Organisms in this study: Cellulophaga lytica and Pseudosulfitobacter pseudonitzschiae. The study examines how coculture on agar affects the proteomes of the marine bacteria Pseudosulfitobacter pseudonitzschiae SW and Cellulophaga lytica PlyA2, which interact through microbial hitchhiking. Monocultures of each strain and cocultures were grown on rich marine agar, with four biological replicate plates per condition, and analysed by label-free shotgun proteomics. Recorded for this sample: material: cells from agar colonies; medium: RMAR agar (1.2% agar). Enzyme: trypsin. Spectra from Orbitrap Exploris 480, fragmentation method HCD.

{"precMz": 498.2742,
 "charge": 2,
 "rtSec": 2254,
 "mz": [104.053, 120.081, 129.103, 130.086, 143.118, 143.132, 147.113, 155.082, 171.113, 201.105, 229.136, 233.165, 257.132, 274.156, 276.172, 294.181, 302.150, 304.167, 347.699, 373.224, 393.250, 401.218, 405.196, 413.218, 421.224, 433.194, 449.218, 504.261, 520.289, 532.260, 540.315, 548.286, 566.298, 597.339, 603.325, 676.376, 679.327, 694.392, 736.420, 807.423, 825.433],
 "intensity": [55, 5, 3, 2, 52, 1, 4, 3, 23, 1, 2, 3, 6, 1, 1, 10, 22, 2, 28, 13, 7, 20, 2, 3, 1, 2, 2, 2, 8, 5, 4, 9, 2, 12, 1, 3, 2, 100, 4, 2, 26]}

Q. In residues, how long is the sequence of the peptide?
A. Residues: 9.

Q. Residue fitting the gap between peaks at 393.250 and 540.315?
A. With a residue mass of 147.068, phenylalanine (F) matches the gap of 147.065.

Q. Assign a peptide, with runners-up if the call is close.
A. GIMPGFVFK
Probability correct: 99%

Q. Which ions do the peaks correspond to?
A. y6 = 694.392; Imm-M = 104.053; a2 = 143.118; y6^2+ = 347.699; y7 = 825.433; b2 = 171.113; b3 = 302.150; int(PGFV) = 401.218; y5 = 597.339; y2 = 294.181; int(PGFVF) = 548.286; y3 = 393.250; Imm-F = 120.081; y4 = 540.315; y1 = 147.113; y1-18 = 129.103; int(PG) = 155.082; y7^2+ = 413.218; int(GFV) = 304.167; y1-17 = 130.086; y2-18 = 276.172; a3 = 274.156

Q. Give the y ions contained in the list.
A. y1, y2, y3, y4, y5, y6 and y7.

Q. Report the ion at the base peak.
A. The peak at m/z 694.392 is the ion y6, which here means the last 6 residues (PGFVFK), charge 1+.

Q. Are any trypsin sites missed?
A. No.